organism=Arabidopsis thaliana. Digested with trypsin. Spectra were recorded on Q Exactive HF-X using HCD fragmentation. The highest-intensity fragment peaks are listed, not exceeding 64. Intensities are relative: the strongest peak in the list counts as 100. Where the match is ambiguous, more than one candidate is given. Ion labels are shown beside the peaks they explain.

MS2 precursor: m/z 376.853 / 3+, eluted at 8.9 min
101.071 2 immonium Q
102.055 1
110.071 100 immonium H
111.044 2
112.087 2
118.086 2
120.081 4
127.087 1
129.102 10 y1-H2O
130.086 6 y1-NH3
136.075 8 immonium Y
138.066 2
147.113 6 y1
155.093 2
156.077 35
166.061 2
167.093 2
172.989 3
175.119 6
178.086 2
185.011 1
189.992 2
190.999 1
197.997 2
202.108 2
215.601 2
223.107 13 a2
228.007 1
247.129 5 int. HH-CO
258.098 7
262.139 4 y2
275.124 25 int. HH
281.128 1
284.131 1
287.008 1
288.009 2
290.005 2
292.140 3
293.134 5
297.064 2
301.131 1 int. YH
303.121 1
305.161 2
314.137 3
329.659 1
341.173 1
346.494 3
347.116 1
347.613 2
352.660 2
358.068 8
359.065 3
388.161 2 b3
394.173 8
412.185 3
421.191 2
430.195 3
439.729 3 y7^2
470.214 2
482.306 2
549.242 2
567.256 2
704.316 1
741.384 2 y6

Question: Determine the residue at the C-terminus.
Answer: That is lysine (K).

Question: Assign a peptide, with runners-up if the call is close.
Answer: SYHHQTIDK - 95%